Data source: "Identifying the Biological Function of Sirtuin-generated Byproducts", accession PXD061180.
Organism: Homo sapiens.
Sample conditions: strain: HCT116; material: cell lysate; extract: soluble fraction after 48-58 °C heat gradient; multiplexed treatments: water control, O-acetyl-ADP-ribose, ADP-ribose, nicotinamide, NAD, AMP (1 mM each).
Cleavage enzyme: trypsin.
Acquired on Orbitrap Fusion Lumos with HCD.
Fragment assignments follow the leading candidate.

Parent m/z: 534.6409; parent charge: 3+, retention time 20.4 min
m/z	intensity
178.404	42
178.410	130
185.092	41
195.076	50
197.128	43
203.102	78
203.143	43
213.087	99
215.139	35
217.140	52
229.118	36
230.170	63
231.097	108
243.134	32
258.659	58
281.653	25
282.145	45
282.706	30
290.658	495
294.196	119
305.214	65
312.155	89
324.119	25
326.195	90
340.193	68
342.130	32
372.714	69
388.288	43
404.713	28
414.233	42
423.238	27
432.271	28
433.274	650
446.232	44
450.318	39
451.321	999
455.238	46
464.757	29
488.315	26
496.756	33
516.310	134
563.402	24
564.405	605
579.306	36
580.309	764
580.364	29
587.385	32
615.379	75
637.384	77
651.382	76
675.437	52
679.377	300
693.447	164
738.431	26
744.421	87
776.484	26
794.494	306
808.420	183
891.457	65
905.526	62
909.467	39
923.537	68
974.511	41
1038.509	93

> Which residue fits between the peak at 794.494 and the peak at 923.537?
The residue mass of glutamate (E) is 129.043, which matches the gap of 129.043.

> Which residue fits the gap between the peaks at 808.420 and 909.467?
The gap comes to 101.047. The residue that fits is threonine (T), residue mass 101.048.

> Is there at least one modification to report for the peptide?
Reportable modification: yes; a TMTpro tag on the N-terminus, oxidation on M2 and a TMTpro tag on K8.

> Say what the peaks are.
451.321 y1 +K[+304.2071], 564.405 y2 +L, 282.706 y2++, 693.447 y3 +E, 794.494 y4 +T, 923.537 y5 +E, 433.274 b1 +[+304.2071]-Q, 580.309 b2 +M[+15.9949], 679.377 b3 +V, 808.420 b4 +E, 909.467 b5 +T, 1038.509 b6 +E, 675.437 y3-H2O, 776.484 y4-H2O, 905.526 y5-H2O, 516.310 b2-CH4SO, 615.379 b3-CH4SO, 744.421 b4-CH4SO, 891.457 b5-H2O, 974.511 b6-CH4SO, 651.382 a3, 203.102 int ET-CO, 213.087 int ET-H2O, 215.139 int EL-CO, 229.118 int VE, 231.097 int ET, 243.134 int EL, 305.214 tag ion

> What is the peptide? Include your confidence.
1. [+304.2071]-QM[+15.9949]VETELK[+304.2071] (0.99)

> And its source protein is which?
14-3-3 protein epsilon (YWHAE, P62258), residues 87 to 94.